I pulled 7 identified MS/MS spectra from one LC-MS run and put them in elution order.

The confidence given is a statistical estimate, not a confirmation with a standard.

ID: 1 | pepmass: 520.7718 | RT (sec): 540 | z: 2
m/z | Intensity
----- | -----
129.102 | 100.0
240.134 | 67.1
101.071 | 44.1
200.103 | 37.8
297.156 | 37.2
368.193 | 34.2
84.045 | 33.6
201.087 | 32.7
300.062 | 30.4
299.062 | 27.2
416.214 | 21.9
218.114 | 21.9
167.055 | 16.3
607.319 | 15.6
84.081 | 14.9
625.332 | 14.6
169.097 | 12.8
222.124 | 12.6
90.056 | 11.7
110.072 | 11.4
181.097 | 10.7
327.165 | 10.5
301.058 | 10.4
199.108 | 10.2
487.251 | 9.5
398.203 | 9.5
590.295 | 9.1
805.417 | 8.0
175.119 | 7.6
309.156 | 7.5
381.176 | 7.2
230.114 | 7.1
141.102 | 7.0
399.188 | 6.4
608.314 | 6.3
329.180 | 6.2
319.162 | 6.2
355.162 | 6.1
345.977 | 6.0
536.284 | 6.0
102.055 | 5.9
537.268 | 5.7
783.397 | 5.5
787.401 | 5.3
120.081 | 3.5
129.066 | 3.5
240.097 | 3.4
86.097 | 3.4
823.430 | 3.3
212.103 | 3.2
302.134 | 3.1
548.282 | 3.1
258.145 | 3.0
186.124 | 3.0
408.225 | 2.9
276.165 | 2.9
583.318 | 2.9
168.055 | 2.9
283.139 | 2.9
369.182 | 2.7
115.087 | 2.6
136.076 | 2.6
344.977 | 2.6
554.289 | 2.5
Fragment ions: y1 90.056 | y2 218.114 | y3 319.162 | y4 416.214 | y5 487.251 | y8 783.397 | b2 258.145 | b5 554.289 | b6 625.332 | b8 823.430 | y2-H2O 200.103 | y2-NH3 201.087 | y3-NH3 302.134 | y4-H2O 398.203 | y4-NH3 399.188 | b2-H2O 240.134 | b4-H2O 408.225 | b5-H2O 536.284 | b5-NH3 537.268 | b6-H2O 607.319 | b8-H2O 805.417 | a1 102.055 | int. PAQ 297.156 | int. PTQ-H2O 309.156 | int. PTQ 327.165 | int. PAQA 368.193 | immonium E-H2O 84.045 | immonium K-NH3 84.081 | immonium Q 101.071
Call: EKPAQAPTQA (confident, 99%)

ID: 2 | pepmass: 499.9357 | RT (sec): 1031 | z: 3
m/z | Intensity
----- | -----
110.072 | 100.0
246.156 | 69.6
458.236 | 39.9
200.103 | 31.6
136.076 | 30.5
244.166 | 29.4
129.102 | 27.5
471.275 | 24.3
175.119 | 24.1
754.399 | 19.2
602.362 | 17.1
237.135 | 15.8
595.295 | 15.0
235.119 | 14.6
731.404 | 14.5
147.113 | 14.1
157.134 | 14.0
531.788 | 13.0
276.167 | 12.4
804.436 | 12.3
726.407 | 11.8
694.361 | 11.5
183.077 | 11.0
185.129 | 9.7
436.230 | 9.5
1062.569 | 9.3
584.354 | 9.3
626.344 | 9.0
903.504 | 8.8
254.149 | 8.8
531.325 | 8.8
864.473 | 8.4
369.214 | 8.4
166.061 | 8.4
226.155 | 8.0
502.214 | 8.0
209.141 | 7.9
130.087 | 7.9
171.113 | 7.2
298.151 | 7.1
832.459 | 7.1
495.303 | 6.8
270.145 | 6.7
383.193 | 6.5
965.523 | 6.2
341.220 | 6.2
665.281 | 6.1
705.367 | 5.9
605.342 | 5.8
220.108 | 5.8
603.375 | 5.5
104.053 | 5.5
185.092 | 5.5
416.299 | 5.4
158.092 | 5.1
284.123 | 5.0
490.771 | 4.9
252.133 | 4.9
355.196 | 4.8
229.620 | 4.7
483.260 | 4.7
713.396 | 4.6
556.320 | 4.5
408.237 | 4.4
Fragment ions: y1 175.119 | y2 246.156 | y4 458.236 | y4++ 229.620 | y5 595.295 | y5++ 298.151 | y6 694.361 | y8 864.473 | y9 965.523 | y9++ 483.260 | y10 1062.569 | y10++ 531.788 | b2 200.103 | b4 436.230 | b7 705.367 | b8 804.436 | b9 903.504 | y1-NH3 158.092 | b2-NH3 183.077 | a4 408.237 | int. AV 171.113 | int. VH-CO 209.141 | int. HP 235.119 | int. VH 237.135 | int. PTA-H2O 252.133 | int. PTA 270.145 | int. PDA 284.123 | int. PTAV 369.214 | int. PTAVVH 605.342 | immonium H 110.072
Call: AQVHPTAVVHPDAR (confident, 99%)
Probable second peptide in the scan: KEEDYTEADRLK/3 at m/z 499.58, with y1 147.113 | y3 416.299 | b4 502.214 | y4 531.325 | y5 602.362 | b5 665.281 | y6 731.404

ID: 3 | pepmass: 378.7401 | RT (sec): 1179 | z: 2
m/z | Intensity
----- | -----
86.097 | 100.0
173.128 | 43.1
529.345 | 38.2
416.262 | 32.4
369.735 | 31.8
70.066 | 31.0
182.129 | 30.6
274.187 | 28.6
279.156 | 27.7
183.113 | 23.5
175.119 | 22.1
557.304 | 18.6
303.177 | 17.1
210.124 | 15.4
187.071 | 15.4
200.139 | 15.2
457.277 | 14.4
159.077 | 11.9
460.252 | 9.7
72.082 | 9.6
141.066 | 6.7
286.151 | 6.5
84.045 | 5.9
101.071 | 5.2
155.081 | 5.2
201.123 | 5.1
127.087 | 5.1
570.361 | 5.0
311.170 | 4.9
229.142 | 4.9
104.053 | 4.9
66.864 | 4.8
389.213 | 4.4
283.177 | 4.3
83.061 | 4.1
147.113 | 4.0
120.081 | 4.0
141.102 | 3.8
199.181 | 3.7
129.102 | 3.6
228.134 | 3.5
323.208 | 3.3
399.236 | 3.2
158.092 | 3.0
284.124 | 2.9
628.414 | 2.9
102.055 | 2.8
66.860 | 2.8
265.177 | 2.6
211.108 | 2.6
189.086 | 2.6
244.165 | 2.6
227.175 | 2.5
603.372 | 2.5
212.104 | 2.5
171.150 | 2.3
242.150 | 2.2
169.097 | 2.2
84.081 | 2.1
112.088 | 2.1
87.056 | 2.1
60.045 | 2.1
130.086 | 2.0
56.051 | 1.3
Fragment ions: y1 175.119 | y2 303.177 | y3 416.262 | y4 529.345 | y4++ 265.177 | y5 628.414 | b3 228.134 | y1-NH3 158.092 | y2-NH3 286.151 | y3-NH3 399.236 | b3-H2O 210.124 | b4-H2O 323.208 | a2 101.071 | a3 200.139 | precursor-H2O++ 369.735 | int. LL-CO 199.181 | int. LL 227.175 | int. LQ 242.150 | immonium V 72.082 | immonium Q-NH3 84.045 | immonium L/I 86.097 | immonium R-NH3 112.088
Call: GAVLLQR (confident, 99%)

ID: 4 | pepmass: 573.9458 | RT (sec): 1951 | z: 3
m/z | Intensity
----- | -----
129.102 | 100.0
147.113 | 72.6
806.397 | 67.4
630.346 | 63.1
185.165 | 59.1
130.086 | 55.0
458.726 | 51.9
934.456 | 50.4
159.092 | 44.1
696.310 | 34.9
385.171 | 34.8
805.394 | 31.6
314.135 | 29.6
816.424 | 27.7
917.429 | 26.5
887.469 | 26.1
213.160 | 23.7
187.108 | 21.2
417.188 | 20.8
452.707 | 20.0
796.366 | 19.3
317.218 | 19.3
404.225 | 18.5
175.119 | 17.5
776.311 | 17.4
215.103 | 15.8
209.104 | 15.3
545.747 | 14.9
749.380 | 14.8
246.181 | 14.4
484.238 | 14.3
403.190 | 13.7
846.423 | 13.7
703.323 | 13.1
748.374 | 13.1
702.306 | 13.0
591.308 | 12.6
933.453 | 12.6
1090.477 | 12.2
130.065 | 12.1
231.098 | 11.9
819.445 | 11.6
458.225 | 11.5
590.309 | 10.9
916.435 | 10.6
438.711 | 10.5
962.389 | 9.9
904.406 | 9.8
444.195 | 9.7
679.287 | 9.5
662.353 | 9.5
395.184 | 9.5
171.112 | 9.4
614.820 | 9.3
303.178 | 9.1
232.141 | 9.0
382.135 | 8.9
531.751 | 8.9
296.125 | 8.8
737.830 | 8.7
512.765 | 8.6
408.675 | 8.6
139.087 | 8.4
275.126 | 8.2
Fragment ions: y1 147.113 | y2 246.181 | y3 317.218 | y6 630.346 | y7 816.424 | y8 887.469 | y9++ 512.765 | y12++ 703.323 | y13++ 796.366 | b5 696.310 | b6++ 417.188 | b7 904.406 | b7++ 452.707 | b8 1090.477 | b8++ 545.747 | b11++ 702.306 | b12++ 737.830 | y1-H2O 129.102 | y1-NH3 130.086 | b5-NH3 679.287 | b6-NH3++ 408.675 | b7-NH3++ 444.195 | int. PTD-H2O 296.125 | int. PTD 314.135 | int. DEH 382.135 | int. PTDA 385.171 | int. HAW 395.184 | int. PTDAV 484.238 | immonium W 159.092
Call: KWDEHHAWPTDAVK (confident, 99%)

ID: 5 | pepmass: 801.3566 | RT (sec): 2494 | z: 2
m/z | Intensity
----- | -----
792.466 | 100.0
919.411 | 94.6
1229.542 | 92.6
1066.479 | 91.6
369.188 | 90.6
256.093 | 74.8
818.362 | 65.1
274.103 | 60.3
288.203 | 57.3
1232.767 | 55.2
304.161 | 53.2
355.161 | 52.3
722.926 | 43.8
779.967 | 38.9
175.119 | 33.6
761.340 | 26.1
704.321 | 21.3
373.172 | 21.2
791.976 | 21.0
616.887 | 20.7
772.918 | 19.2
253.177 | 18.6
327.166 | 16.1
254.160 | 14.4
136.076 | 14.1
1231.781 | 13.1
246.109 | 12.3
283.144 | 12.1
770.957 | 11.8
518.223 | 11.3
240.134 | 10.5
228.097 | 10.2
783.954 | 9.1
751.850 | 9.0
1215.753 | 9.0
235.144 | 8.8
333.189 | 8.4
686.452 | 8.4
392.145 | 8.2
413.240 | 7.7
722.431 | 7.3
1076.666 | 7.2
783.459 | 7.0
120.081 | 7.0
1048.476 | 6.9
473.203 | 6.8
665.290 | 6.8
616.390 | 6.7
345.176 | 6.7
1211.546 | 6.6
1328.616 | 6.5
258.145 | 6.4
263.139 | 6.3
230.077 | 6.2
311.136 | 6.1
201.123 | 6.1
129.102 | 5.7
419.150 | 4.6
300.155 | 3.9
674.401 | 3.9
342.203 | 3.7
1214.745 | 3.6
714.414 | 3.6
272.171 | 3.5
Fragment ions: y1 175.119 | y2 304.161 | y6 704.321 | y7 761.340 | y8 818.362 | y9 919.411 | y10 1066.479 | y11 1229.542 | y12 1328.616 | b3 274.103 | b4 373.172 | y10-H2O 1048.476 | b3-H2O 256.093 | b4-H2O 355.161 | b5-H2O 518.223 | b6-H2O 665.290 | a3 246.109 | a4 345.176 | int. TV 201.123 | int. VY-CO 235.144 | int. GTV-H2O 240.134 | int. GTV 258.145 | int. VY 263.139 | int. YF-CO 283.144 | int. YF 311.136 | immonium F 120.081 | immonium Y 136.076
Call: DGTVYFTGGPTSDER (confident, 99%)

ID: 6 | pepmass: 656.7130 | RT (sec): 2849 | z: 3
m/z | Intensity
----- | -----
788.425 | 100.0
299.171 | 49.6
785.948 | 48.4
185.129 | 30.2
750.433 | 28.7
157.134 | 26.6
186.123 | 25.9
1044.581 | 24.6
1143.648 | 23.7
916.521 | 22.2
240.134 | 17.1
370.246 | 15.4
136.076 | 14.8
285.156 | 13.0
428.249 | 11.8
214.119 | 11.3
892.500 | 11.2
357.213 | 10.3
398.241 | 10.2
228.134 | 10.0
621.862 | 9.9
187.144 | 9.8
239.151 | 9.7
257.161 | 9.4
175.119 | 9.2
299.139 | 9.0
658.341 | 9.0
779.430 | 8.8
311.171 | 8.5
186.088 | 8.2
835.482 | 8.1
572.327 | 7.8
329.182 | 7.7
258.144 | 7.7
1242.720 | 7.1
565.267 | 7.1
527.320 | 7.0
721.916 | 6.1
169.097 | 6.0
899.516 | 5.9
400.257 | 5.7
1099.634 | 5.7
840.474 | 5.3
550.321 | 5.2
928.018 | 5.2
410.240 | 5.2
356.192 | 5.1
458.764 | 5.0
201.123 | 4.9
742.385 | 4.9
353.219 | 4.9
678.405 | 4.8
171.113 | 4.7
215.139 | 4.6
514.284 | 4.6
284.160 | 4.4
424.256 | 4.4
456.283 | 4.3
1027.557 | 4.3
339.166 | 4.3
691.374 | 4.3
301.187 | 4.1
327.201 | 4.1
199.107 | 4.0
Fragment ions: y1 175.119 | y7 691.374 | y8 788.425 | y9 916.521 | y9++ 458.764 | y10 1044.581 | y11 1143.648 | y11++ 572.327 | y12 1242.720 | y12++ 621.862 | y13++ 678.405 | y14++ 721.916 | y15++ 750.433 | y16++ 785.948 | y17++ 835.482 | y18++ 892.500 | y19++ 928.018 | b2 185.129 | b3 299.171 | b4 398.241 | y10-NH3 1027.557 | y10-NH3++ 514.284 | a2 157.134 | a4 370.246 | int. VA 171.113 | int. AN 186.088 | int. NV-CO 186.123 | int. SL 201.123 | int. NV 214.119 | int. VQ 228.134 | int. GSL-H2O 240.134 | int. QK 257.161 | int. GSL 258.144 | int. ANV 285.156 | int. VVQ 327.201 | int. AGSL 329.182 | int. ANVA 356.192 | int. GSLV 357.213
Call: LANVAGSLVVQKPGTATVSR (confident, 99%)

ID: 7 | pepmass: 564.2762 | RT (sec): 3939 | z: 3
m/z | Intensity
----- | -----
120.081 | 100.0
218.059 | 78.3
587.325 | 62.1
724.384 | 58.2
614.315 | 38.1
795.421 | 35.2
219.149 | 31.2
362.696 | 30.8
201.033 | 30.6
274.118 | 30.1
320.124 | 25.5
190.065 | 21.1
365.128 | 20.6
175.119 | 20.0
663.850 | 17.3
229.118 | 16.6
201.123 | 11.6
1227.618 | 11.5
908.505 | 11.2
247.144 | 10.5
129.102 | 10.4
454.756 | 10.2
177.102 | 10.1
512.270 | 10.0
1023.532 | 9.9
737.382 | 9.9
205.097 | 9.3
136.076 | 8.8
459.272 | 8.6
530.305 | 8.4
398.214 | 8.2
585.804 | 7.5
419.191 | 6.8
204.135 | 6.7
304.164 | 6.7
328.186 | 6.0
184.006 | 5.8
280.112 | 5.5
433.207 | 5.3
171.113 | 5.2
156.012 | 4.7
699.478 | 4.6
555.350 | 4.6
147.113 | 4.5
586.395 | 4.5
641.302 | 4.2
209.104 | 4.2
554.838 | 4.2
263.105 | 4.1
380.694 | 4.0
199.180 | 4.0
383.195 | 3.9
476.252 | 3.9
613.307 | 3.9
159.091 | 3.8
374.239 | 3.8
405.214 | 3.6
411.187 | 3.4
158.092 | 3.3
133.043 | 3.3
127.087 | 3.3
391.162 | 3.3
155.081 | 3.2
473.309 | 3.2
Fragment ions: y1 175.119 | y4 459.272 | y5 530.305 | y6 587.325 | y7 724.384 | y7++ 362.696 | y8 795.421 | y8++ 398.214 | y9 908.505 | y9++ 454.756 | y10 1023.532 | y10++ 512.270 | y11++ 585.804 | y12 1227.618 | y12++ 614.315 | y13++ 663.850 | y14++ 737.382 | b2 218.059 | b3 365.128 | y1-NH3 158.092 | a2 190.065 | int. GF-CO 177.102 | int. DL-CO 201.123 | int. GF 205.097 | int. AH 209.104 | int. FV-CO 219.149 | int. DL 229.118 | int. FV 247.144 | int. FD 263.105 | int. FVG 304.164 | int. GFD 320.124 | int. VGFD 419.191 | int. GFDL 433.207 | immonium F 120.081 | immonium C(cam) 133.043
Call: GC[Carbamidomethyl]FVGFDLAHGAGNLR (confident, 99%)

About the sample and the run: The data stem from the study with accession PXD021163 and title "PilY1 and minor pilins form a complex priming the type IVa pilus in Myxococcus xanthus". The specimen is from Myxococcus xanthus DK 1622. Conditions of this sample: strain: DK1622 derivative. The protease used was trypsin. Acquisition was done on Q Exactive.